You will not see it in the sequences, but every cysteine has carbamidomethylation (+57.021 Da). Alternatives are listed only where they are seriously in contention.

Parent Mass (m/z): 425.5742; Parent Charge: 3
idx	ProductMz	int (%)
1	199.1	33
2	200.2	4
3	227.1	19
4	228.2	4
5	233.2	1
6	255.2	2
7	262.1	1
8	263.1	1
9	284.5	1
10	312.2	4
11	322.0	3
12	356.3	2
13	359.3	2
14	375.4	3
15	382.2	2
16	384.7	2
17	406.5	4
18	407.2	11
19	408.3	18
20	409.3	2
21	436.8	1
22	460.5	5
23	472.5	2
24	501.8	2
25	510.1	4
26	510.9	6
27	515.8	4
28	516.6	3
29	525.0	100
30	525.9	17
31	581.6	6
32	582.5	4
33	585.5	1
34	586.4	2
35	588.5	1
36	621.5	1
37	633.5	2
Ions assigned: no ion series assigned
Proposed sequence: unassigned
Neutral mass: 1273.701 Da

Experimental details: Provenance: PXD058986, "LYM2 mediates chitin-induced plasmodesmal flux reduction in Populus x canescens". Sampled organism(s): Populus tremula x Populus alba. The study asks whether poplar LYM2 paralogs and PcLYM2-2 splice variants are made as proteins and bind chitin. Leaf protein extracts of soil-grown grey poplar were enriched on chitin magnetic beads, and the pull-downs were separated by SDS-PAGE, digested in-gel and analysed by LC-MS/MS; there is no control group. Leaf extract chitin magnetic-bead pull-down, SDS-PAGE, excised gel region in-gel trypsin digest, C18 stage tip; nanoLC on Acclaim PepMap RSLC, Orbitrap Velos Pro, data-dependent top15 CID in ion trap (MaxQuant peak lists). Experimental condition: strain: INRA 717-1B4; material: leaf; extract: chitin bead affinity pull-down, SDS-PAGE gel slice in-gel tryptic digest. Digestion protease: trypsin. The spectra were recorded on LTQ Orbitrap Velos. Low-resolution MS/MS; allow 0.5 m/z on fragment masses.